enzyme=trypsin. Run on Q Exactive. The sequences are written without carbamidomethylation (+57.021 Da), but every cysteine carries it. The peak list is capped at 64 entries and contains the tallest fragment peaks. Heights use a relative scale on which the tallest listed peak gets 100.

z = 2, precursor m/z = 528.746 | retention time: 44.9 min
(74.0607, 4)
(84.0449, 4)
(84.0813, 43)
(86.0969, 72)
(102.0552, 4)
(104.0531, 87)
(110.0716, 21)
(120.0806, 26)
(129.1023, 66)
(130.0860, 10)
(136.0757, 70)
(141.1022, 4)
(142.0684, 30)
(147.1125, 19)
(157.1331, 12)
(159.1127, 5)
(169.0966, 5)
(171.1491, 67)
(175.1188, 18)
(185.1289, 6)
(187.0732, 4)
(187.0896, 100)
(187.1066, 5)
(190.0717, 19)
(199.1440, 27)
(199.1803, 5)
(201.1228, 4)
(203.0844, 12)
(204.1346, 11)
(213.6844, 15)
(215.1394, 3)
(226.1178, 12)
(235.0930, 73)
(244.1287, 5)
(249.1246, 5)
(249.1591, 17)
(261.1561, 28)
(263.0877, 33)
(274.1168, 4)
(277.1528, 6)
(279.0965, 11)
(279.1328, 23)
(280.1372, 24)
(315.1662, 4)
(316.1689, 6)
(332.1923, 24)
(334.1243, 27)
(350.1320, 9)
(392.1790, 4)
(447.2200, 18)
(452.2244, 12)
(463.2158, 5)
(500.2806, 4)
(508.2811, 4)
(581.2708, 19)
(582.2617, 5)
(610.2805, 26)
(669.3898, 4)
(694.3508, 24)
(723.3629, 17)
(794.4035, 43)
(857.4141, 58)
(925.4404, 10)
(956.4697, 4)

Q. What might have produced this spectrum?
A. MMALYDANK
Estimated confidence: almost certain
Other candidates: none

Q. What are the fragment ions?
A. 104.0531 -> imm M; 235.0930 -> a2; 86.0969 -> imm L/I; 136.0757 -> imm Y; 129.1023 -> y1-H2O; 84.0813 -> imm K-NH3; 794.4035 -> y7; 263.0877 -> b2; 261.1561 -> y2; 334.1243 -> b3; 332.1923 -> y3; 147.1125 -> y1; 447.2200 -> y4; 723.3629 -> y6; 249.1591 -> int LY-CO; 203.0844 -> int MA; 157.1331 -> int AL-CO; 279.0965 -> int YD; 130.0860 -> y1-NH3; 925.4404 -> y8; 350.1320 -> int YDA; 277.1528 -> int LY; 316.1689 -> int MAL; 185.1289 -> int AL; 244.1287 -> y2-NH3; 463.2158 -> int ALYD; 392.1790 -> int LYD; 315.1662 -> y3-NH3
Likely also present: VVYLENYR (2+, m/z 528.28): 175.1188 -> y1; 199.1440 -> b2; 452.2244 -> y3; 581.2708 -> y4; 694.3508 -> y5; 857.4141 -> y6